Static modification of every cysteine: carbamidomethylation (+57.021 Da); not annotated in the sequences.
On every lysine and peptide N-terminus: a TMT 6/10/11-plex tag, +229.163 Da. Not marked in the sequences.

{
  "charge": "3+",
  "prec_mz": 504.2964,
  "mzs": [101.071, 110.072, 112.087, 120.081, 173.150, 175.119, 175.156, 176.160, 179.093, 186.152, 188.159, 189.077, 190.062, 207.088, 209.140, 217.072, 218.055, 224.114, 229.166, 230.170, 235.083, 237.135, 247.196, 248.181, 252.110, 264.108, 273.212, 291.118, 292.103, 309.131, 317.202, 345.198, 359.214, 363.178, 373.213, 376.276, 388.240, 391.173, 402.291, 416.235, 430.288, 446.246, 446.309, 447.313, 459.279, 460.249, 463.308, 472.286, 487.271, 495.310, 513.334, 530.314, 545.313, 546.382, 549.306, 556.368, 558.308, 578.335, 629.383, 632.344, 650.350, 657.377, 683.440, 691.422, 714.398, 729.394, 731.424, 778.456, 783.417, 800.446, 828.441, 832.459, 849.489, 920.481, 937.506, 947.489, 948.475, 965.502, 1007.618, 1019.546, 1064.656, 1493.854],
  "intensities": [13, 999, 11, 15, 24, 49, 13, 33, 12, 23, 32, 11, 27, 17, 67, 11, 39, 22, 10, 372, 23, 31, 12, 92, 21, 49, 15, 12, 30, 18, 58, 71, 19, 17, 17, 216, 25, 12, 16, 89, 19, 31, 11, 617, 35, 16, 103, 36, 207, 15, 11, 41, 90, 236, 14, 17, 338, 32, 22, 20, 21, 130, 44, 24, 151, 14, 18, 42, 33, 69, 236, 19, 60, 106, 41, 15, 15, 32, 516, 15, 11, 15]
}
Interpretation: DAAAVGNHVAK (99%)
Modified residues: only the fixed ones
Molecular formula: C60[13C]8H113N17[15N]2O19
Calculated mass: 1509.8669 Da
Precursor mass error: +0.3 ppm
Intensity explained: 69%
Bond coverage: 10 of 10
Source protein: NEDD8-activating enzyme E1 regulatory subunit (NAE1, Q13564)
Position in protein: 353-363
Organism: Homo sapiens
Precursor neutral mass: 1509.867 Da
Order taken from the database: none
Fragment assignments: 110.072 [immonium H] | 209.140 [internal HV-CO] | 224.114 [internal NH-CO] | 230.170 [tag ion] | 237.135 [internal HV] | 252.110 [internal NH] | 309.131 [internal GNH] | 317.202 [a(1)] | 345.198 [b(1)] | 376.276 [y(1)] | 388.240 [a(2)] | 416.235 [b(2)] | 430.288 [y(2)-NH3] | 447.313 [y(2)] | 459.279 [a(3)] | 487.271 [b(3)] | 530.314 [a(4)] | 546.382 [y(3)] | 558.308 [b(4)] | 629.383 [a(5)] | 657.377 [b(5)] | 683.440 [y(4)] | 714.398 [b(6)] | 800.446 [a(7)] | 828.441 [b(7)] | 937.506 [a(8)] | 947.489 [b(8)-H2O] | 948.475 [b(8)-NH3] | 965.502 [b(8)]

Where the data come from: The biological source of the sample is Homo sapiens. The sample was digested using trypsin. Spectra from Q Exactive.